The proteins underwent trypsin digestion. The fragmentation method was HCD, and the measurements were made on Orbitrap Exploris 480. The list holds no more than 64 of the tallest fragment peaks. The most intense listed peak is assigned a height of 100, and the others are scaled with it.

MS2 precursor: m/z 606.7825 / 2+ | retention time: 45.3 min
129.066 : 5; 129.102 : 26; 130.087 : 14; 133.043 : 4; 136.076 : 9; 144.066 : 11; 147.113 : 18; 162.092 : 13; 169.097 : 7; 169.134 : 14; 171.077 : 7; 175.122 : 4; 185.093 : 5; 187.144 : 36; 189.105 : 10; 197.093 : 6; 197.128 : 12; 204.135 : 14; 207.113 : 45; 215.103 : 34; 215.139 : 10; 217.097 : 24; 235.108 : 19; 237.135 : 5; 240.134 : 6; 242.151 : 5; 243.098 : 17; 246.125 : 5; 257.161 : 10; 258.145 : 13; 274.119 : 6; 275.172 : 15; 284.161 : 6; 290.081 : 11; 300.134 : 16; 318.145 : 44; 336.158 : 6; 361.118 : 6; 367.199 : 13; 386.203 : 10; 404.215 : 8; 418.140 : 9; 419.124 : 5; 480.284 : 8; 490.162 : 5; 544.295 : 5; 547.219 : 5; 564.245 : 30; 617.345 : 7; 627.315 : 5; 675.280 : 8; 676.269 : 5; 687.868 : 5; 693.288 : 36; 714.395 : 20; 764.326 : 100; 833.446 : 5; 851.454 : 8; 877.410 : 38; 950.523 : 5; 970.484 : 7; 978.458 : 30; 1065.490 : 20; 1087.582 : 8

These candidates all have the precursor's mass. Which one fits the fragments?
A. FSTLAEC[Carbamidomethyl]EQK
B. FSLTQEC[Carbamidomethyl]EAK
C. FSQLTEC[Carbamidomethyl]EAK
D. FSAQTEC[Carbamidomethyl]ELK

FSTLAEC[Carbamidomethyl]EQK, candidate A.

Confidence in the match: high
Identified fragments: 764.326 (y6), 207.113 (a2), 318.145 (b3-H2O), 877.410 (y7), 187.144 (int TL-CO), 693.288 (y5), 564.245 (y4), 978.458 (y8), 129.102 (y1-H2O), 217.097 (b2-H2O), 1065.490 (y9), 235.108 (b2), 147.113 (y1), 275.172 (y2), 130.087 (y1-NH3), 258.145 (y2-NH3), 197.128 (int TL-H2O), 290.081 (int EC[Carbamidomethyl]), 386.203 (y3-H2O), 257.161 (y2-H2O), 215.139 (int TL), 418.140 (int C[Carbamidomethyl]EQ), 404.215 (y3), 675.280 (y5-H2O), 361.118 (int AEC[Carbamidomethyl]), 336.158 (b3), 490.162 (int AEC[Carbamidomethyl]E), 547.219 (y4-NH3), 419.124 (int EC[Carbamidomethyl]E), 133.043 (imm. C(cam))